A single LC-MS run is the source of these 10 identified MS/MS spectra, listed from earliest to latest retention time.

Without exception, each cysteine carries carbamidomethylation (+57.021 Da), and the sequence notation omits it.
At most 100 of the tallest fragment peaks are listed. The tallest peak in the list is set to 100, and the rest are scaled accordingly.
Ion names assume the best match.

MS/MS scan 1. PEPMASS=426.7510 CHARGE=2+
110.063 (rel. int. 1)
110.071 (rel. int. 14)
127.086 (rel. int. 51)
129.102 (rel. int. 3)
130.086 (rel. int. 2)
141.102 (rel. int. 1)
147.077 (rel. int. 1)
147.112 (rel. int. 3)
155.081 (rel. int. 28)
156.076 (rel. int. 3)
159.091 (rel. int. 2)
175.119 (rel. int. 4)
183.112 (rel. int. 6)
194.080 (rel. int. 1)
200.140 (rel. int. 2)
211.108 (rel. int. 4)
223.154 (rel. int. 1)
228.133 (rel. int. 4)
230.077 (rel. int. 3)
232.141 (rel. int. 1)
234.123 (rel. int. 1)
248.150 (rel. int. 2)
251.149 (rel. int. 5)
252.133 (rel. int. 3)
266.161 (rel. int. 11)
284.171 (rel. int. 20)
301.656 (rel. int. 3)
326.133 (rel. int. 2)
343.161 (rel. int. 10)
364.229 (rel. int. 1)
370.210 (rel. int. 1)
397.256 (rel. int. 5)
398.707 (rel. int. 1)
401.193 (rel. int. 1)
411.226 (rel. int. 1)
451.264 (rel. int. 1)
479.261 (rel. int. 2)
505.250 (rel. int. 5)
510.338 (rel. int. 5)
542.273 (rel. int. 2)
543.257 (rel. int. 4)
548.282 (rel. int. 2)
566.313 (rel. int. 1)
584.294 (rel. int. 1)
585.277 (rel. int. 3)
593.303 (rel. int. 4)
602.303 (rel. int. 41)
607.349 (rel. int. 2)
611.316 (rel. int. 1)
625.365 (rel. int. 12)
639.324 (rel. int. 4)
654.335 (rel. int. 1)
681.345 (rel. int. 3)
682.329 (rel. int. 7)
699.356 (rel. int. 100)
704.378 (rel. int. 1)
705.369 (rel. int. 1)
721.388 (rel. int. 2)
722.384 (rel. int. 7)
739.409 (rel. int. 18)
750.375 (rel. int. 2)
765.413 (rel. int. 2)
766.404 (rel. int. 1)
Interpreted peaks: 147.112 -> y1, 284.171 -> y2, 397.256 -> y3, 510.338 -> y4, 625.365 -> y5, 739.409 -> y6, 370.210 -> y6²⁺, 228.133 -> b2, 343.161 -> b3, 129.102 -> y1-H2O, 130.086 -> y1-NH3, 266.161 -> y2-H2O, 607.349 -> y5-H2O, 722.384 -> y6-NH3, 211.108 -> b2-NH3, 326.133 -> b3-NH3, 200.140 -> a2, 479.261 -> internal DLLH, 110.071 -> immonium H
Proposed peptide: LNDLLHK, probability 0.99
Mods: none
Calculated monoisotopic mass: 851.4865 Da

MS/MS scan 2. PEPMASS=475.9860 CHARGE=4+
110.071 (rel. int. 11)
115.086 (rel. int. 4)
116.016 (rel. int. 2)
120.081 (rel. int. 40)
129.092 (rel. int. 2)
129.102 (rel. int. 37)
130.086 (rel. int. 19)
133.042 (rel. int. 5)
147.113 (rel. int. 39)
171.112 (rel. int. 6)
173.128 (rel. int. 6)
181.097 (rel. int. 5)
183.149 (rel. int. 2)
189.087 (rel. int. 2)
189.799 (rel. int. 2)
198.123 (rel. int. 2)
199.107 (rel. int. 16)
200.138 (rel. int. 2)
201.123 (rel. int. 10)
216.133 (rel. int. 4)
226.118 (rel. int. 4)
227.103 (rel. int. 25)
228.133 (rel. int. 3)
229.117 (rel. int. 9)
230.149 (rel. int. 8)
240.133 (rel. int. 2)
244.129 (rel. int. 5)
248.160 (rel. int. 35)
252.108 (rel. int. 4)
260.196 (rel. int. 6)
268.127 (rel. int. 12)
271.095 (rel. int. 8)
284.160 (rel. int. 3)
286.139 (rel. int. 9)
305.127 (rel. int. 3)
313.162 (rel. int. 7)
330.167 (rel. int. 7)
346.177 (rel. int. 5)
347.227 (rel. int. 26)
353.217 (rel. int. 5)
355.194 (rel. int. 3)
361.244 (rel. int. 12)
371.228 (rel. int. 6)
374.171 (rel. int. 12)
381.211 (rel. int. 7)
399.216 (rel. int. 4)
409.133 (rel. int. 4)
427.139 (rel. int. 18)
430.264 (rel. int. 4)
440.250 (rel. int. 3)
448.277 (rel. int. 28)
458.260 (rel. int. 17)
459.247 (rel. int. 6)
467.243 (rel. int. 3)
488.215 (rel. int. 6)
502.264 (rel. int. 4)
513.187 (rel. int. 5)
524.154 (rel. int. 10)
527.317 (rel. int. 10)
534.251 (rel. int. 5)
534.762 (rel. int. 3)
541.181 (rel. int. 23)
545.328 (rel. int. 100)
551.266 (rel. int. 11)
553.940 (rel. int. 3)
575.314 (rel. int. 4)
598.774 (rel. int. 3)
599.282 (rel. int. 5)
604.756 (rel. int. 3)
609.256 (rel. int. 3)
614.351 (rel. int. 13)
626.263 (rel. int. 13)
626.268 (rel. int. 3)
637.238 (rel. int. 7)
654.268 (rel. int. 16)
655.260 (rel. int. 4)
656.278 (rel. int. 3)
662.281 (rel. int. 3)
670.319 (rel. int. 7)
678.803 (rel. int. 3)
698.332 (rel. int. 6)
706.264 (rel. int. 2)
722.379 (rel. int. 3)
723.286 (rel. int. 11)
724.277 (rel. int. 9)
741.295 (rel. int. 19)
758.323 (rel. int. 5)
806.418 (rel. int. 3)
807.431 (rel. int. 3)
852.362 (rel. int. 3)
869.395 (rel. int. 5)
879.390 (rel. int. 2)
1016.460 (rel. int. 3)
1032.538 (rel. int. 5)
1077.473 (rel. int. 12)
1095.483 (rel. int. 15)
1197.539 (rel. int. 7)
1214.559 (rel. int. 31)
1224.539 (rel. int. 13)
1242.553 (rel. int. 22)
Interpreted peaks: 147.113 -> y1, 260.196 -> y2, 347.227 -> y3, 448.277 -> y4, 545.328 -> y5, 1032.538 -> y9, 806.418 -> y14²⁺, 427.139 -> b3, 541.181 -> b4, 271.095 -> b4²⁺, 654.268 -> b5, 741.295 -> b6, 869.395 -> b7, 1095.483 -> b9, 1242.553 -> b10, 678.803 -> b11²⁺, 129.102 -> y1-H2O, 130.086 -> y1-NH3, 430.264 -> y4-H2O, 527.317 -> y5-H2O, 409.133 -> b3-H2O, 524.154 -> b4-NH3, 637.238 -> b5-NH3, 723.286 -> b6-H2O, 724.277 -> b6-NH3, 852.362 -> b7-NH3, 1077.473 -> b9-H2O, 1224.539 -> b10-H2O, 133.042 -> a1, 513.187 -> a4, 626.268 -> a5, 1214.559 -> a10, 171.112 -> internal PT-CO, 173.128 -> internal LS-CO, 181.097 -> internal PT-H2O, 189.087 -> internal TS, 198.123 -> internal SK-H2O, 199.107 -> internal PT, 200.138 -> internal NL-CO, 201.123 -> internal LS, 216.133 -> internal SK, 227.103 -> internal PE, 228.133 -> internal NL, 252.108 -> internal HN, 268.127 -> internal PTS-H2O, 286.139 -> internal PTS, 355.194 -> internal KPE, 374.171 -> internal PEF, 488.215 -> internal PEFN, 502.264 -> internal KPEF, 110.071 -> immonium H, 120.081 -> immonium F
Proposed peptide: CEHNLSKPEFNPTSIK, probability 0.99
Mods: only the fixed ones
Calculated monoisotopic mass: 1899.9149 Da

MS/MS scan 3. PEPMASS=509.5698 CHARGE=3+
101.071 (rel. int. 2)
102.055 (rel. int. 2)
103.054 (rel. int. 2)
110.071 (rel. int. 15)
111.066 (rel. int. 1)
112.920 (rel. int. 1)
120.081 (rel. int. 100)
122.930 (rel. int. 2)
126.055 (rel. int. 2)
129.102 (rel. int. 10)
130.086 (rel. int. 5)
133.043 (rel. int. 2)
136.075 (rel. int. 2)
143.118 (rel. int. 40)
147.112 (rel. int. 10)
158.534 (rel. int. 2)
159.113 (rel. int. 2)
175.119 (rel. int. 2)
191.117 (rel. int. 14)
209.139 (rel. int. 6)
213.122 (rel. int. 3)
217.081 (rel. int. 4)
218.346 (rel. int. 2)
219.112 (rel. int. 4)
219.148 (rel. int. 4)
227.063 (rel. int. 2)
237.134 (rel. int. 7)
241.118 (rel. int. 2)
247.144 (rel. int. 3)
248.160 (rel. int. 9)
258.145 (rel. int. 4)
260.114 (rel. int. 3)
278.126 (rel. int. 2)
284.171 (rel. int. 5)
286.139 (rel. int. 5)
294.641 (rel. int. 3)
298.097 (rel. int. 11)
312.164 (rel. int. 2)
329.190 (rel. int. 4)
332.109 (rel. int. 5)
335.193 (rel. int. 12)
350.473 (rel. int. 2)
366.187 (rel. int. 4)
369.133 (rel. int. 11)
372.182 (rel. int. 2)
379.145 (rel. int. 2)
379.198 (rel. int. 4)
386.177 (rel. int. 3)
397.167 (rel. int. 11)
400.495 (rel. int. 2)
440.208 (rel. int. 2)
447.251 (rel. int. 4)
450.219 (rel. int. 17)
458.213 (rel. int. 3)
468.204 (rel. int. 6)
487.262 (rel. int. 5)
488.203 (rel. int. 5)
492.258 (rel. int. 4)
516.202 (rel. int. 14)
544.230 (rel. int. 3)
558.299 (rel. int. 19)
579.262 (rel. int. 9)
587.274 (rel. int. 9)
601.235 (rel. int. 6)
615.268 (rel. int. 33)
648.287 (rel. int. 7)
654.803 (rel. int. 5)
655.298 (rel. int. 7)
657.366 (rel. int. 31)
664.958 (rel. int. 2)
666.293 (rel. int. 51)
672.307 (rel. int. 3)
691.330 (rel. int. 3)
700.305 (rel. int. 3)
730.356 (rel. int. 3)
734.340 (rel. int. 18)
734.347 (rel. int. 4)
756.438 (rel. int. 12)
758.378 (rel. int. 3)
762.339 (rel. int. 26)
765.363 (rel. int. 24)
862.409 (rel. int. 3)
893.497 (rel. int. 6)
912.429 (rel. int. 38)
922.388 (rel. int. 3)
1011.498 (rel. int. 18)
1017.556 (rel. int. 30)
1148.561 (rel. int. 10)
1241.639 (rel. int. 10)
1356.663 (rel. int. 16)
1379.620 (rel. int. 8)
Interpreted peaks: 147.112 -> y1, 248.160 -> y2, 335.193 -> y3, 450.219 -> y4, 579.262 -> y5, 666.293 -> y6, 765.363 -> y7, 912.429 -> y8, 1011.498 -> y9, 1148.561 -> y10, 654.803 -> y11²⁺, 1379.620 -> y12, 219.112 -> b2, 379.145 -> b3, 516.202 -> b4, 615.268 -> b5, 762.339 -> b6, 129.102 -> y1-H2O, 130.086 -> y1-NH3, 648.287 -> y6-H2O, 191.117 -> a2, 587.274 -> a5, 734.347 -> a6, 209.139 -> internal HV-CO, 217.081 -> internal SE, 219.148 -> internal VF-CO, 237.134 -> internal HV, 247.144 -> internal VF, 298.097 -> internal CH, 332.109 -> internal SED, 369.133 -> internal ACH, 397.167 -> internal CHV, 468.204 -> internal ACHV, 544.230 -> internal CHVF, 102.055 -> immonium E, 110.071 -> immonium H, 120.081 -> immonium F, 133.043 -> immonium C(cam)
Proposed peptide: FACHVFVSEDSTK, probability 0.99
Mods: only the fixed ones
Calculated monoisotopic mass: 1525.6871 Da

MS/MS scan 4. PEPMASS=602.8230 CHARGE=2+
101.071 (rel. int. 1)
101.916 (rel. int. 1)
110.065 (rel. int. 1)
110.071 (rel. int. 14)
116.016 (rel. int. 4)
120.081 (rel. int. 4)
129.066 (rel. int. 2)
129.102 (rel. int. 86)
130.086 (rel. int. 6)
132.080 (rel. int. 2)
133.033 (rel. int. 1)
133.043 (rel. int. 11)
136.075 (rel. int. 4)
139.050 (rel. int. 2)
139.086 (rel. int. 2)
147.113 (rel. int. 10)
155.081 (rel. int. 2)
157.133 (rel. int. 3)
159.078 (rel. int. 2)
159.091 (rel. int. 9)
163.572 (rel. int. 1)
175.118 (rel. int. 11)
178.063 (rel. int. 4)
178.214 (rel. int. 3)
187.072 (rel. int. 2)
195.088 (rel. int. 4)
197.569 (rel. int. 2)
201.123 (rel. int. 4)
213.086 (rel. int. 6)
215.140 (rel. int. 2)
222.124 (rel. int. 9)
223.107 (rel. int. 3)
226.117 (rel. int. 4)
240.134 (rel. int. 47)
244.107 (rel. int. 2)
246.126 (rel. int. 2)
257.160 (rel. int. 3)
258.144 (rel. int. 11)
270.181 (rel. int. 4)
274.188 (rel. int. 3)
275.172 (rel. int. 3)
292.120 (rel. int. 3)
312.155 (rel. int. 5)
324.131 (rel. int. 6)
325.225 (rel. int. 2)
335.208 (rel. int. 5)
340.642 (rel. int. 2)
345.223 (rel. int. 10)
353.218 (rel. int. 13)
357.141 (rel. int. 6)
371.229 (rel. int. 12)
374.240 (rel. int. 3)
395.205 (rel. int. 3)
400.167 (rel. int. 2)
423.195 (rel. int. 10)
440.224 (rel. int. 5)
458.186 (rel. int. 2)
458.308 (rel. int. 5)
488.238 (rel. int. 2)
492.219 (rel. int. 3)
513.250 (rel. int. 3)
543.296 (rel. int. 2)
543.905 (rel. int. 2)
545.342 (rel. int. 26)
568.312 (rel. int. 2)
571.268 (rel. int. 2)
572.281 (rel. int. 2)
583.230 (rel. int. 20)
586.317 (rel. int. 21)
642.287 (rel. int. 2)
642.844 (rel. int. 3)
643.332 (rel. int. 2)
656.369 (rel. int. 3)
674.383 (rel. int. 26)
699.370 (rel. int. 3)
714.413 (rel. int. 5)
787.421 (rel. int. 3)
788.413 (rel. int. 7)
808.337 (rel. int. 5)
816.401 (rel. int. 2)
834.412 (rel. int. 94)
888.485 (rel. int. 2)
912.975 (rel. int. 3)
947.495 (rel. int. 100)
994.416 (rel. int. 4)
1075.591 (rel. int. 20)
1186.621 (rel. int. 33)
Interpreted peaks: 175.118 -> y1, 345.223 -> y3, 458.308 -> y4, 545.342 -> y5, 674.383 -> y6, 834.412 -> y7, 947.495 -> y8, 1075.591 -> y9, 258.144 -> b2, 371.229 -> b3, 656.369 -> y6-H2O, 816.401 -> y7-H2O, 240.134 -> b2-H2O, 353.218 -> b3-H2O, 513.250 -> b4-H2O, 642.287 -> b5-H2O, 201.123 -> internal SL, 133.043 -> immonium C(cam)
Proposed peptide: EKLCESLGLR, probability 0.99
Mods: only the fixed ones
Calculated monoisotopic mass: 1203.6282 Da

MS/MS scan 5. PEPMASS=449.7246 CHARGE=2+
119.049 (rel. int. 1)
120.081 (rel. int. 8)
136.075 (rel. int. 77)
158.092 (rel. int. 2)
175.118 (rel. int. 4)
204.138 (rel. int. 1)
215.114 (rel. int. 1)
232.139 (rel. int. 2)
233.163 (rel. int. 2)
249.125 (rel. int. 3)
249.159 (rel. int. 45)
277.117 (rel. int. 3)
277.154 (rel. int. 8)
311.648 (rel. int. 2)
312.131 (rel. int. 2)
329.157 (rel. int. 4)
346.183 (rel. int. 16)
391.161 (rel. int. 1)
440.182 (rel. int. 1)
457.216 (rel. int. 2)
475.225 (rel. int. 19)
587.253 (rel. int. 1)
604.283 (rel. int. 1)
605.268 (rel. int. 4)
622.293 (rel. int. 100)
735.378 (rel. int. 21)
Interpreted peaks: 175.118 -> y1, 232.139 -> y2, 346.183 -> y3, 475.225 -> y4, 622.293 -> y5, 311.648 -> y5²⁺, 735.378 -> y6, 277.154 -> b2, 158.092 -> y1-NH3, 215.114 -> y2-NH3, 329.157 -> y3-NH3, 457.216 -> y4-H2O, 604.283 -> y5-H2O, 605.268 -> y5-NH3, 249.159 -> a2, 249.125 -> internal FE-CO, 277.117 -> internal FE, 391.161 -> internal FEN, 120.081 -> immonium F, 136.075 -> immonium Y
Proposed peptide: YLFENGR, probability 0.99
Mods: none
Calculated monoisotopic mass: 897.4345 Da

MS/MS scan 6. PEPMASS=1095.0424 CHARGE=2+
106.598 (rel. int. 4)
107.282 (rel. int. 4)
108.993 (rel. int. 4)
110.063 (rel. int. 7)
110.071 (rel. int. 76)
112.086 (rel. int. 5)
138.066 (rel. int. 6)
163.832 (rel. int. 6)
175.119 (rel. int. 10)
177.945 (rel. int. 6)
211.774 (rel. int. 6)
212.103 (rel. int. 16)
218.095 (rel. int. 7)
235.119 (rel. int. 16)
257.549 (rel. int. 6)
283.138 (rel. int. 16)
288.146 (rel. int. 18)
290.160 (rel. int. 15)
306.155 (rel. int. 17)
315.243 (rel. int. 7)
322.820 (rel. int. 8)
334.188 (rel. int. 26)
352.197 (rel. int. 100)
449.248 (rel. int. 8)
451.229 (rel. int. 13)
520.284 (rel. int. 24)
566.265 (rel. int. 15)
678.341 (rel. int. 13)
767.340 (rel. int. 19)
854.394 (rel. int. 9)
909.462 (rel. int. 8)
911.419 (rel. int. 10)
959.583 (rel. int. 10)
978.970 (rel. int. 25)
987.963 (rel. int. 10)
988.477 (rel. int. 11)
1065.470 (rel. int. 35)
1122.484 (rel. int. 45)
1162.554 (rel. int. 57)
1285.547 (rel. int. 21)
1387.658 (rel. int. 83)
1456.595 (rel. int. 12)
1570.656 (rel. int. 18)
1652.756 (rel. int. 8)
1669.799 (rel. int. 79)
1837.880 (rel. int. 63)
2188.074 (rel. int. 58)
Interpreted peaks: 175.119 -> y1, 678.341 -> y6, 1162.554 -> y10, 1387.658 -> y12, 1669.799 -> y15, 1837.880 -> y17, 987.963 -> y18²⁺, 352.197 -> b3, 449.248 -> b4, 520.284 -> b5, 1652.756 -> y15-NH3, 978.970 -> y18-H2O²⁺, 334.188 -> b3-H2O, 212.103 -> internal PN, 235.119 -> internal HP, 283.138 -> internal APN, 306.155 -> internal HPA, 451.229 -> internal PAPNA, 110.071 -> immonium H, 112.086 -> immonium R-NH3
Proposed peptide: TLHPAPNAPQPCQVSSLSER, probability 0.90
Mods: only the fixed ones
Calculated monoisotopic mass: 2188.0695 Da

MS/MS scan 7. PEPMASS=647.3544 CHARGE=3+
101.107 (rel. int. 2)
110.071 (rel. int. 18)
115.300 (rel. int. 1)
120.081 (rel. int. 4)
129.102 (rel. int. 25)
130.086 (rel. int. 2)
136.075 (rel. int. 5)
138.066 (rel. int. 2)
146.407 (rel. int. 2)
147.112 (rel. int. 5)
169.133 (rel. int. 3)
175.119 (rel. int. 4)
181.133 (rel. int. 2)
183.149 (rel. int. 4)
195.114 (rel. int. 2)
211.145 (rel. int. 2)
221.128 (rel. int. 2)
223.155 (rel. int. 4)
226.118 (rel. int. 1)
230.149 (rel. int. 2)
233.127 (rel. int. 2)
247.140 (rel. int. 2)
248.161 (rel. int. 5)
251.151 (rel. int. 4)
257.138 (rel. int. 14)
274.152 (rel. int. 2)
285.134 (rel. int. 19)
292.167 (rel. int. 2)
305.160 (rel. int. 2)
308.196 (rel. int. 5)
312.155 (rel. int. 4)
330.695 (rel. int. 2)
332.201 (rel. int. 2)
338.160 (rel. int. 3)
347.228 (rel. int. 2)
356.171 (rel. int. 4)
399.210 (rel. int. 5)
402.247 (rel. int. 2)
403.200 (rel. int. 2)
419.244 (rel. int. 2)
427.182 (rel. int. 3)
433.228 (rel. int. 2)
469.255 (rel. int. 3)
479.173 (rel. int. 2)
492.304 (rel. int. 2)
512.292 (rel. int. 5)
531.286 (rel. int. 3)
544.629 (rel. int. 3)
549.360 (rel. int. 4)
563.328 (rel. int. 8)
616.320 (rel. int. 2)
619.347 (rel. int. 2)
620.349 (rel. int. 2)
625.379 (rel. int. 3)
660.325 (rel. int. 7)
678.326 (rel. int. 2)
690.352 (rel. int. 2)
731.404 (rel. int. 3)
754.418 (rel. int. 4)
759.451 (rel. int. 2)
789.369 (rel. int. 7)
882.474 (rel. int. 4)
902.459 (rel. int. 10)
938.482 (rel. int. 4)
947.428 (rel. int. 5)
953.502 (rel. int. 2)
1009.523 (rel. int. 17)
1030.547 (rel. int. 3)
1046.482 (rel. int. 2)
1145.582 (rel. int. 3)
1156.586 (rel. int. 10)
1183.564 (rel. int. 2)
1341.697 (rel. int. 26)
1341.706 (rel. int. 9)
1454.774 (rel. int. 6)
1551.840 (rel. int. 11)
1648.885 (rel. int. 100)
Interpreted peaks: 175.119 -> y1, 402.247 -> y3, 531.286 -> y4, 660.325 -> y5, 789.369 -> y6, 902.459 -> y7, 1030.547 -> y8, 1145.582 -> y9, 1341.697 -> y11, 1454.774 -> y12, 1551.840 -> y13, 1648.885 -> y14, 292.167 -> b2, 195.114 -> b3²⁺, 257.138 -> y4-H2O²⁺, 274.152 -> b2-H2O, 101.107 -> a1, 183.149 -> internal PL-CO, 211.145 -> internal PL, 308.196 -> internal PPL, 312.155 -> internal PVD, 619.347 -> internal PPLPVD, 136.075 -> immonium Y
Proposed peptide: KYPPLPVDKLEEEINR, probability 0.99
Mods: none
Calculated monoisotopic mass: 1939.0415 Da

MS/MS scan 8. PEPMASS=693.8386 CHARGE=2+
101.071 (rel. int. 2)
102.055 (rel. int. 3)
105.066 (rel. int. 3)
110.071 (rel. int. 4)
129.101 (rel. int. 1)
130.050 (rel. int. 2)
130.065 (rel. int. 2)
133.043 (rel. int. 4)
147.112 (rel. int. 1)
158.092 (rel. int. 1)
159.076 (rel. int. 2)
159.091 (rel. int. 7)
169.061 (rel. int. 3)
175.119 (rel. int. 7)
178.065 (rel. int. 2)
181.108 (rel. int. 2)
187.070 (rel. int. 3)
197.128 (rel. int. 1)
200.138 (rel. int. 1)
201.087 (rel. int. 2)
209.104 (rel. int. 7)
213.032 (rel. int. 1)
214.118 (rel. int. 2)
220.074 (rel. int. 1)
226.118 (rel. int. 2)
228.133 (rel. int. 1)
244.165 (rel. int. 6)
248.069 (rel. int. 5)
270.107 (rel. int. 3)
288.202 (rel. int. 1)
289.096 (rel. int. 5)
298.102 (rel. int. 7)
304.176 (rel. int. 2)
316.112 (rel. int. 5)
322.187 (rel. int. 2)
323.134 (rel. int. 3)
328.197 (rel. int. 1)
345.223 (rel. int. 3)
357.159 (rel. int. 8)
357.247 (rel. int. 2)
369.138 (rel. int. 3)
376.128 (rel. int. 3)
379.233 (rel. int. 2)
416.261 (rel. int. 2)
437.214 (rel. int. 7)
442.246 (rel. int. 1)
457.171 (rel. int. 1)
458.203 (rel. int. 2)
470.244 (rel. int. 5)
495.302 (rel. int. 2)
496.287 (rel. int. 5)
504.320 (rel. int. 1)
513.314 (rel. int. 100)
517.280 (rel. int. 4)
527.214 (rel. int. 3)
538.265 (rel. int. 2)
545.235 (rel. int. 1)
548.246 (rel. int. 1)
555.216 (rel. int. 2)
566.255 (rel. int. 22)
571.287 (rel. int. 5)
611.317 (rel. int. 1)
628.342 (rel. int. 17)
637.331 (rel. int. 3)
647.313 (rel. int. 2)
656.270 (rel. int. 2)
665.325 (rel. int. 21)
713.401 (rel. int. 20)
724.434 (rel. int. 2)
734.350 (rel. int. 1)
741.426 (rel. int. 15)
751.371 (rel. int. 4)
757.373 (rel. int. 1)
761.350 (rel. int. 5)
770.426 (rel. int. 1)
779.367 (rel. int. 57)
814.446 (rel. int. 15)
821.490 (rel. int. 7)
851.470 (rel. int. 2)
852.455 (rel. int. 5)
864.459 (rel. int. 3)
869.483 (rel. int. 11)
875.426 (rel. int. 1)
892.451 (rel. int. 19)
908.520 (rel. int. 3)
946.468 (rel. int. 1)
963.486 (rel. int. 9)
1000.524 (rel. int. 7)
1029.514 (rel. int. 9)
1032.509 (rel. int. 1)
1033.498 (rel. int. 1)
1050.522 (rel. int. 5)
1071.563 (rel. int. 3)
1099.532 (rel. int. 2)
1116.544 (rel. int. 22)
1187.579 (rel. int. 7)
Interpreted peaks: 147.112 -> y1, 244.165 -> y2, 357.247 -> y3, 517.280 -> y4, 713.401 -> y6, 814.446 -> y7, 1000.524 -> y8, 1071.563 -> y9, 187.070 -> b2, 316.112 -> b3, 129.101 -> y1-H2O, 169.061 -> b2-H2O, 298.102 -> b3-H2O, 369.138 -> b4-H2O, 555.216 -> b5-H2O, 656.270 -> b6-H2O, 102.055 -> a1, 159.076 -> a2, 133.043 -> immonium C(cam), 159.091 -> immonium W
Proposed peptide: EGEAWTPVCLPK, probability 0.99
Mods: only the fixed ones
Calculated monoisotopic mass: 1385.6649 Da
Likely also present: HALDEVNLASCQLDPAGLR/3 at m/z 693.68, with 175.119 -> y1, 209.104 -> b2, 288.202 -> y2, 322.187 -> b3, 345.223 -> y3, 416.261 -> y4, 437.214 -> b4, 513.314 -> y5, 566.255 -> b5, 628.342 -> y6, 665.325 -> b6, 741.426 -> y7, 779.367 -> b7, 869.483 -> y8, 892.451 -> b8, 963.486 -> b9, 1029.514 -> y9, 1050.522 -> b10, 1116.544 -> y10, 1187.579 -> y11

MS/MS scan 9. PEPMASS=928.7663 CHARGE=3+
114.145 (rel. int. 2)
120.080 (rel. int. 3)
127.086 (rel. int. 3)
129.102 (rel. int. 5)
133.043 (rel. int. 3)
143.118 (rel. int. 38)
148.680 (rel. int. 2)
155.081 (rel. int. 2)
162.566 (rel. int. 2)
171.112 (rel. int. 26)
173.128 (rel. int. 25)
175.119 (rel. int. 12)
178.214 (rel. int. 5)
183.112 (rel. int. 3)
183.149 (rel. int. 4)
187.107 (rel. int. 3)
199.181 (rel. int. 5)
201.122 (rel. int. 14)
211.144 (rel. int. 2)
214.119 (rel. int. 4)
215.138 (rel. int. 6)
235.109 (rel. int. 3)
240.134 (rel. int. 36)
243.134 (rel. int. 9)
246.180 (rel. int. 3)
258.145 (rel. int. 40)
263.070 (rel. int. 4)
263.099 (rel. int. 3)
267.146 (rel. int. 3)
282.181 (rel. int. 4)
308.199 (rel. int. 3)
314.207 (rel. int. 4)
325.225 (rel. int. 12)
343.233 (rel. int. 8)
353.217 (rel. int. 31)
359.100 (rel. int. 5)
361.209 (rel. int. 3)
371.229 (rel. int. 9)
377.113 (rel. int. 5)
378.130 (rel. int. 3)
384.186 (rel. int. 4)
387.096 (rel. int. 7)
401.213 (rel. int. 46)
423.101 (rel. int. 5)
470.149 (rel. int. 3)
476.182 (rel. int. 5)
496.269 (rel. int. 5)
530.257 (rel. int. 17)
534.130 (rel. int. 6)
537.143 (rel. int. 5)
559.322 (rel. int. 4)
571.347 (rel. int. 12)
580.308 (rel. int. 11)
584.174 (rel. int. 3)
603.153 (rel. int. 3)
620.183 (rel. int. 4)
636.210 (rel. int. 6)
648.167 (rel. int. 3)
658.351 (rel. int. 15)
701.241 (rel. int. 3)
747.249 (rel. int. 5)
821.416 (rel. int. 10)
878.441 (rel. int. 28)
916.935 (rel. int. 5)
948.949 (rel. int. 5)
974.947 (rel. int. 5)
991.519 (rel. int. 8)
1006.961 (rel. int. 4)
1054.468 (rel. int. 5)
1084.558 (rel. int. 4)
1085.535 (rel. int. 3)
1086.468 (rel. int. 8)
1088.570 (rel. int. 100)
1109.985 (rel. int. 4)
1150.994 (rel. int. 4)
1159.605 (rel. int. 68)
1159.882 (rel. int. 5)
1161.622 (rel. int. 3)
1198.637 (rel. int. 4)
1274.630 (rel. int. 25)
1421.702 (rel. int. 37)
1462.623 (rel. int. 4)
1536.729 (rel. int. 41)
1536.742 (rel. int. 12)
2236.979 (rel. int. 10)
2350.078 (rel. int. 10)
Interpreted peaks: 175.119 -> y1, 401.213 -> y3, 530.257 -> y4, 658.351 -> y5, 821.416 -> y6, 878.441 -> y7, 991.519 -> y8, 496.269 -> y8²⁺, 1088.570 -> y9, 1159.605 -> y10, 580.308 -> y10²⁺, 1274.630 -> y11, 1421.702 -> y12, 1536.729 -> y13, 948.949 -> y16²⁺, 1086.468 -> y18²⁺, 1150.994 -> y19²⁺, 171.112 -> b2, 258.145 -> b3, 371.229 -> b4, 384.186 -> y3-NH3, 1054.468 -> y18-CH4SO²⁺, 2236.979 -> y19-CH4SO, 2350.078 -> y20-CH4SO, 240.134 -> b3-H2O, 353.217 -> b4-H2O, 143.118 -> a2, 343.233 -> a4, 173.128 -> internal SI-CO, 183.112 -> internal SI-H2O, 183.149 -> internal PL-CO, 187.107 -> internal VS, 201.122 -> internal SI, 211.144 -> internal PL, 214.119 -> internal NV, 215.138 -> internal IE-CO, 243.134 -> internal IE, 263.070 -> internal DM[Oxidation], 282.181 -> internal APL, 314.207 -> internal SII, 377.113 -> internal DM[Oxidation]N, 378.130 -> internal DFD, 423.101 -> internal CDM[Oxidation], 476.182 -> internal DM[Oxidation]NV, 537.143 -> internal CDM[Oxidation]N, 559.322 -> internal PLGYK, 120.080 -> immonium F, 133.043 -> immonium C(cam)
Proposed peptide: AVSIIECDM[Oxidation]NVDFDAPLGYKEPER, probability 0.99
Mods: oxidation on M9
Calculated monoisotopic mass: 2783.2782 Da

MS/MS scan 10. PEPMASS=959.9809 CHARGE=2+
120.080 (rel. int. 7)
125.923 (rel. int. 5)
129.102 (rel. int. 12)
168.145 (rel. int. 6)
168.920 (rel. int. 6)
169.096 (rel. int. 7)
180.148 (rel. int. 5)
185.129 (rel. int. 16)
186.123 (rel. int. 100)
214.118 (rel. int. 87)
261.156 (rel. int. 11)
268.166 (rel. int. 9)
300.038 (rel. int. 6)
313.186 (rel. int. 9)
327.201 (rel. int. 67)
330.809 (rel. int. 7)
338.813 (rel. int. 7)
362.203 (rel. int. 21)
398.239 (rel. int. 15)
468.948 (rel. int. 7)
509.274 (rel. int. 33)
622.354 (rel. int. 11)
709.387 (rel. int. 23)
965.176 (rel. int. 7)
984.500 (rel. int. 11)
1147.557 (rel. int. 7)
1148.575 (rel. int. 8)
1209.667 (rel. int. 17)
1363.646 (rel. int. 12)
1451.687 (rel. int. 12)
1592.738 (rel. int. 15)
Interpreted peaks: 261.156 -> y2, 362.203 -> y3, 509.274 -> y4, 622.354 -> y5, 709.387 -> y6, 984.500 -> y8, 1363.646 -> y11, 1592.738 -> y14, 214.118 -> b2, 327.201 -> b3, 398.239 -> b4, 129.102 -> y1-H2O, 186.123 -> a2, 185.129 -> internal LA, 120.080 -> immonium F
Proposed peptide: NVLAASSEYFQSLFTNK, probability 0.99
Mods: none
Calculated monoisotopic mass: 1917.9472 Da

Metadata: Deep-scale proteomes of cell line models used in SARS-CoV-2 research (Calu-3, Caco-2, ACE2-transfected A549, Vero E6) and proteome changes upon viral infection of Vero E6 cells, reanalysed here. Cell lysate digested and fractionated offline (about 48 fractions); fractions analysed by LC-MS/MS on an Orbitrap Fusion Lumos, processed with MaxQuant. Proteins were cut into peptides with trypsin. Mass spectrometer: Orbitrap Fusion Lumos.